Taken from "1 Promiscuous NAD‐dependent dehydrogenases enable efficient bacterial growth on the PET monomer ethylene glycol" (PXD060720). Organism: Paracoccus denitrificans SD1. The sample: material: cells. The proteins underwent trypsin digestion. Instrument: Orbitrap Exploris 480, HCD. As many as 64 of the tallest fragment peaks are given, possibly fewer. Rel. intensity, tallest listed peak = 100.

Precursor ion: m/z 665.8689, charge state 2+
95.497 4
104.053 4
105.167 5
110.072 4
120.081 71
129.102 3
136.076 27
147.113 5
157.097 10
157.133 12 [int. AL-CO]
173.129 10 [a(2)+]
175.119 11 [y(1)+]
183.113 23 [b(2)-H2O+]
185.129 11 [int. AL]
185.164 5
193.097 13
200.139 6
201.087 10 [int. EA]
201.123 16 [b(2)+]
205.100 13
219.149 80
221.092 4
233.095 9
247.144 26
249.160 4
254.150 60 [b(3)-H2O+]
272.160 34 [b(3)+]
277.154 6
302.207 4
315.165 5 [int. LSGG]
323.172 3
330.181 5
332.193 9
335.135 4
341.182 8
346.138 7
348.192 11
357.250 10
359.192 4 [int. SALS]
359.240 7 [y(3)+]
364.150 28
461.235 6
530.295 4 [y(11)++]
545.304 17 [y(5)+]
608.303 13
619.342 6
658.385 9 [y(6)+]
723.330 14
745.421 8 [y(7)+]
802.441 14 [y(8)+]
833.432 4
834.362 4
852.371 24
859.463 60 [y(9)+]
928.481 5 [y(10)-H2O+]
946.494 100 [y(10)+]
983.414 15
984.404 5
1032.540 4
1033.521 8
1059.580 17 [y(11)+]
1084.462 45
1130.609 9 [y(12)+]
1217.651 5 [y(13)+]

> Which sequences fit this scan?
LSALSGGSIGEALR, 99%
Likely interfering peptide: FVTMEDFENAK [z=2] - y(1)+ at 147.113, b(2)+ at 247.144, y(3)+ at 332.193, b(3)+ at 348.192, y(4)+ at 461.235, y(5)+ at 608.303, y(6)+ at 723.330, y(7)+ at 852.371, y(8)+ at 983.414, y(9)+ at 1084.462